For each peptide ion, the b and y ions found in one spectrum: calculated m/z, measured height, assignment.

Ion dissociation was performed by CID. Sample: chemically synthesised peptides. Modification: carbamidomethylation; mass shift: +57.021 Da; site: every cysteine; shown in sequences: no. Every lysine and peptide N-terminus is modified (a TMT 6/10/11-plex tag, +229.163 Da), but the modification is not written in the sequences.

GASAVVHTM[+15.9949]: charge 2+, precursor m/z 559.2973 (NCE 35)
{166.053, 3} <y1+>,{267.101, 19} <y2+>,{287.192, 1} <b1+>,{358.229, 3} <b2+>,{404.160, 24} <y3+>
{426.250, 59} <b7++>,{445.261, 2} <b3+>,{476.774, 86} <b8++>,{503.228, 8} <y4+>,{516.298, 21} <b4+>
{615.366, 42} <b5+>,{714.435, 100} <b6+>,{760.366, 3} <y7+>,{851.494, 29} <b7+>,{952.541, 7} <b8+>

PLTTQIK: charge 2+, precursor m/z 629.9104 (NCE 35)
{327.223, 5} <b1+>,{359.737, 12} <y4++>,{376.276, 100} <y1+>,{440.307, 49} <b2+>,{466.803, 2} <y6++>
{489.360, 63} <y2+>,{541.355, 53} <b3+>,{617.418, 35} <y3+>,{642.402, 19} <b4+>,{718.466, 70} <y4+>
{770.461, 37} <b5+>,{819.514, 67} <y5+>,{883.545, 49} <b6+>,{932.598, 16} <y6+>

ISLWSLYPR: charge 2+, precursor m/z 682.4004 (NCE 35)
{272.172, 12} <y2+>,{343.254, 31} <b1+>,{430.286, 26} <b2+>,{435.235, 10} <y3+>,{543.370, 25} <b3+>
{548.319, 8} <y4+>,{635.351, 24} <y5+>,{729.450, 17} <b4+>,{816.482, 29} <b5+>,{821.430, 37} <y6+>
{929.566, 43} <b6+>,{934.515, 20} <y7+>,{1021.547, 100} <y8+>,{1092.629, 54} <b7+>,{1189.682, 5} <b8+>

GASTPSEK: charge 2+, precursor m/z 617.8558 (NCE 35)
{287.192, 13} <b1+>,{345.205, 3} <y4++>,{358.229, 21} <b2+>,{376.276, 42} <y1+>,{445.261, 24} <b3+>
{474.764, 3} <y7++>,{505.318, 10} <y2+>,{546.308, 64} <b4+>,{592.350, 11} <y3+>,{689.403, 100} <y4+>
{730.393, 9} <b6+>,{790.451, 14} <y5+>,{859.436, 29} <b7+>,{877.483, 34} <y6+>,{948.520, 8} <y7+>

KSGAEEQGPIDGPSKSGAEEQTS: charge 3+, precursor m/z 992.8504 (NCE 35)
{466.284, 3} <b5++>,{530.806, 4} <b6++>,{587.428, 2} <b1+>,{594.835, 7} <b7++>,{623.346, 9} <b8++>
{671.872, 5} <b9++>,{675.341, 1} <y11++>,{703.852, 2} <y12++>,{728.414, 7} <b10++>,{785.927, 100} <b11++>
{802.519, 2} <b4+>,{808.332, 1} <y8+>,{814.438, 8} <b12++>,{866.434, 3} <y15++>,{894.944, 3} <y16++>
{906.481, 2} <b14++>,{931.561, 4} <b5+>,{958.974, 2} <y17++>,{1060.604, 5} <b6+>,{1085.110, 4} <b15++>
{1128.626, 2} <b16++>,{1165.590, 2} <y9+>,{1188.662, 8} <b7+>,{1192.655, 3} <b18++>,{1245.684, 6} <b8+>
{1252.622, 1} <y10+>,{1257.176, 5} <b19++>,{1321.698, 4} <b20++>,{1349.675, 3} <y11+>,{1406.696, 30} <y12+>
{1455.821, 3} <b10+>,{1521.723, 4} <y13+>,{1570.848, 5} <b11+>

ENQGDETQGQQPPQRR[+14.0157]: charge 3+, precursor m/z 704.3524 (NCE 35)
{334.204, 9} <y5++>,{359.213, 6} <b1+>,{398.233, 3} <y6++>,{462.262, 2} <y7++>,{473.256, 5} <b2+>
{490.773, 4} <y8++>,{554.802, 2} <y9++>,{570.347, 1} <y4+>,{601.314, 6} <b3+>,{605.326, 34} <y10++>
{658.336, 6} <b4+>,{667.400, 5} <y5+>,{669.847, 100} <y11++>,{727.361, 4} <y12++>,{755.871, 10} <y13++>
{773.363, 56} <b5+>,{819.901, 3} <y14++>,{876.922, 6} <y15++>,{902.405, 22} <b6+>,{961.961, 6} <b15++>
{980.538, 4} <y8+>,{1003.453, 7} <b7+>,{1131.512, 6} <b8+>,{1188.533, 3} <b9+>,{1316.592, 3} <b10+>
{1444.650, 5} <b11+>

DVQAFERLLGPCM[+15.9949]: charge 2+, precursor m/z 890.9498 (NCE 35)
{345.197, 43} <b1+>,{423.137, 7} <y3+>,{444.266, 14} <b2+>,{480.158, 29} <y4+>,{538.290, 7} <b7++>
{572.324, 21} <b3+>,{593.242, 7} <y5+>,{643.361, 21} <b4+>,{651.374, 29} <b9++>,{679.885, 21} <b10++>
{706.326, 7} <y6+>,{790.430, 21} <b5+>,{808.427, 100} <b12++>,{862.427, 43} <y7+>,{919.472, 21} <b6+>
{991.470, 7} <y8+>,{1075.573, 14} <b7+>,{1138.538, 14} <y9+>,{1188.657, 14} <b8+>,{1209.575, 7} <y10+>
{1301.741, 71} <b9+>,{1337.634, 7} <y11+>,{1358.763, 21} <b10+>,{1436.703, 14} <y12+>

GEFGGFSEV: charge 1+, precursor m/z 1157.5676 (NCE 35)
{416.234, 17} <b2+>,{563.303, 16} <b3+>,{620.324, 15} <b4+>,{677.346, 28} <b5+>,{742.341, 1} <y7+>
{824.414, 51} <b6+>,{911.446, 37} <b7+>,{1040.489, 100} <b8+>

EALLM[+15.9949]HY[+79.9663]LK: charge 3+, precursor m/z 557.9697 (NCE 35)
{359.213, 5} <b1+>,{376.276, 56} <y1+>,{430.250, 8} <b2+>,{435.228, 100} <y4++>,{470.760, 36} <b6++>
{489.360, 78} <y2+>,{508.746, 38} <y5++>,{543.334, 44} <b3+>,{565.288, 1} <y6++>,{592.275, 81} <b7++>
{621.830, 3} <y7++>,{648.817, 13} <b8++>,{656.418, 49} <b4+>,{657.348, 22} <y8++>,{732.389, 49} <y3+>
{803.453, 46} <b5+>,{869.448, 13} <y4+>,{940.512, 1} <b6+>,{1183.542, 1} <b7+>

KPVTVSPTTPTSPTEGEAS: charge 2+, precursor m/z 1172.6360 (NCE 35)
{492.194, 2} <y5+>,{587.428, 40} <b1+>,{684.481, 2} <b2+>,{685.426, 8} <b9++>,{690.294, 27} <y7+>
{777.326, 9} <y8+>,{783.549, 13} <b3+>,{784.477, 10} <b11++>,{827.993, 16} <b12++>,{876.519, 1} <b13++>
{884.597, 13} <b4+>,{927.043, 5} <b14++>,{975.427, 60} <y10+>,{983.665, 52} <b5+>,{991.564, 18} <b15++>
{1020.075, 11} <b16++>,{1070.697, 71} <b6+>,{1076.474, 13} <y11+>,{1084.596, 33} <b17++>,{1120.115, 51} <b18++>
{1268.798, 22} <b8+>,{1274.575, 28} <y13+>,{1361.607, 20} <y14+>,{1369.846, 100} <b9+>,{1460.675, 1} <y15+>
{1561.723, 2} <y16+>,{1567.946, 15} <b11+>,{1654.978, 33} <b12+>,{1757.844, 8} <y18+>,{1853.078, 1} <b14+>

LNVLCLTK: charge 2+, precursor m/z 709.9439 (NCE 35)
{343.254, 34} <b1+>,{375.723, 2} <y4++>,{376.276, 35} <y1+>,{457.297, 66} <b2+>,{477.323, 47} <y2+>
{538.820, 1} <y7++>,{556.366, 73} <b3+>,{590.407, 38} <y3+>,{669.450, 62} <b4+>,{750.438, 89} <y4+>
{829.480, 40} <b5+>,{863.522, 100} <y5+>,{942.564, 25} <b6+>,{962.591, 29} <y6+>,{1043.612, 24} <b7+>
{1076.634, 68} <y7+>